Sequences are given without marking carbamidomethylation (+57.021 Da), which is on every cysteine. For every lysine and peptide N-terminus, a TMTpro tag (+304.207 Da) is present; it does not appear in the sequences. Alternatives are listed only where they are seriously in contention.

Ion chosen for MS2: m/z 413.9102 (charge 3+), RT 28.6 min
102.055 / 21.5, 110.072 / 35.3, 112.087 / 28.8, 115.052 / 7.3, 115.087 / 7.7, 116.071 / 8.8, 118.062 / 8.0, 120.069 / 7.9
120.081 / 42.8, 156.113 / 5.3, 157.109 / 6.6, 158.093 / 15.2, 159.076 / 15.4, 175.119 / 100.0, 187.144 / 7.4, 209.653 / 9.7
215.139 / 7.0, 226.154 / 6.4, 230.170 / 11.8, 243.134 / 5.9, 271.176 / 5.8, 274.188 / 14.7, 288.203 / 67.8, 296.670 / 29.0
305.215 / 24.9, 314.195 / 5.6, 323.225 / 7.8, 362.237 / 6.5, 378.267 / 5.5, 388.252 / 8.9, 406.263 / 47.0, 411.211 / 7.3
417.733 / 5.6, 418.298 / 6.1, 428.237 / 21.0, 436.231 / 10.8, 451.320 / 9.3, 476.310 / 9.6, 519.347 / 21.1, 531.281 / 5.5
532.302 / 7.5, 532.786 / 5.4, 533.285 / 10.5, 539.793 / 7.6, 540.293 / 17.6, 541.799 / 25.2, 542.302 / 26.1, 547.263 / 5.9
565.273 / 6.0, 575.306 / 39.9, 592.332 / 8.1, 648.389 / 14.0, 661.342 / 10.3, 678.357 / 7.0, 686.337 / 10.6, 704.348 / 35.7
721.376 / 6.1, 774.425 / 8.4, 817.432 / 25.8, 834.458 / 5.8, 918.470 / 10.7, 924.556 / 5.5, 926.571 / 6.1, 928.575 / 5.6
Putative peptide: TLEFNRR
Confidence: 0.98
Not ruled out: none in contention
Chemical formula: C48[13C]7H91N15[15N]2O15 | Calculated monoisotopic mass: 1238.7056 Da | Precursor error: +2.5 ppm | Intensity explained: 53% | Cleavages seen: 4 of 6 | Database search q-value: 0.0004 | Protein match: Ribonucleases P/MRP protein subunit POP1 (POP1, Q99575) | Measured neutral mass: 1238.709 Da
Assigned peaks: 102.055 (imm(E)), 112.087 (imm(R-NH3)), 120.081 (imm(F)), 157.109 (y1-H2O), 158.093 (y1-NH3), 175.119 (y1), 215.139 (internal LE-CO), 243.134 (internal LE), 296.670 (y4++), 305.215 (intact tag), 314.195 (y2-NH3), 378.267 (a1), 406.263 (b1), 417.733 (y6++), 428.237 (y3-NH3), 519.347 (b2), 547.263 (internal EFNR), 575.306 (y4-NH3), 592.332 (y4), 648.389 (b3), 704.348 (y5-NH3), 721.376 (y5), 817.432 (y6-NH3), 834.458 (y6)

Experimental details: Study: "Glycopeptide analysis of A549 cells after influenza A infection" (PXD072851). The sample: organism: Homo sapiens; influenza A virus; strain: A549; material: cells; fraction: F13. For digestion, trypsin was used. Ion dissociation was performed by HCD.